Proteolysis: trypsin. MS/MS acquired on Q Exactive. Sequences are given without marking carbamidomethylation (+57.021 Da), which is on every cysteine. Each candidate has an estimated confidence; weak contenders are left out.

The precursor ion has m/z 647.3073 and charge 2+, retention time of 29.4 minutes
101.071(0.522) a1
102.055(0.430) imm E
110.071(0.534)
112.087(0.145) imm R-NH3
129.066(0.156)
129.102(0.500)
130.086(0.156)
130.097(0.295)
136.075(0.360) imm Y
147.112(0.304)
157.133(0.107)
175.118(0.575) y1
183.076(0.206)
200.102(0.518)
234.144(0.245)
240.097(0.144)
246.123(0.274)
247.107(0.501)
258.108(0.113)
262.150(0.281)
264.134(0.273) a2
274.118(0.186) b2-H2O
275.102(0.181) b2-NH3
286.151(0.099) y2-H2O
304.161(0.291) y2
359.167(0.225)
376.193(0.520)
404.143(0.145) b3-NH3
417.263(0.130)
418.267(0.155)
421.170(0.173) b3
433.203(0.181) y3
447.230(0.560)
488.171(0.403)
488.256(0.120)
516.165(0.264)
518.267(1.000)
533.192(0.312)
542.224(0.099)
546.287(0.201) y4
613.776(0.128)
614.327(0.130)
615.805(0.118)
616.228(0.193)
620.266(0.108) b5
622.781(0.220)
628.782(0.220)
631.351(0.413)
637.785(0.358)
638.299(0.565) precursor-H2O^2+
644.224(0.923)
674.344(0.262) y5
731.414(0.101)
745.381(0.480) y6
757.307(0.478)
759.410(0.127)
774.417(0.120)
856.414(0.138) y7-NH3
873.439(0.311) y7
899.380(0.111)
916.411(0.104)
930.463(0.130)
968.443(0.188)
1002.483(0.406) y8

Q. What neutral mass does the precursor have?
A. Neutral mass = 2 × (m/z − 1.00728) = 1292.600 Da.

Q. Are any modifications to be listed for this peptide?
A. No reportable modification.

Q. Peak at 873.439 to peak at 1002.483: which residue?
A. The gap amounts to 129.044; the matching residue is glutamate (E) at residue mass 129.043.

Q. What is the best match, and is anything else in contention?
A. QYEQAQLEER, probability 99%

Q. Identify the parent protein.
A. RanBP-type and C3HC4-type zinc finger-containing protein 1 (rbck1, A0A671WSP6), residues 269 to 278.

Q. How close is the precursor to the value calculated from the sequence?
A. The error is +0.3 ppm relative to the theoretical m/z of 647.3071.

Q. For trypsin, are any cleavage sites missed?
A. None.

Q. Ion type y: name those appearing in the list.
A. y1, y2, y3, y4, y5, y6, y7 and y8.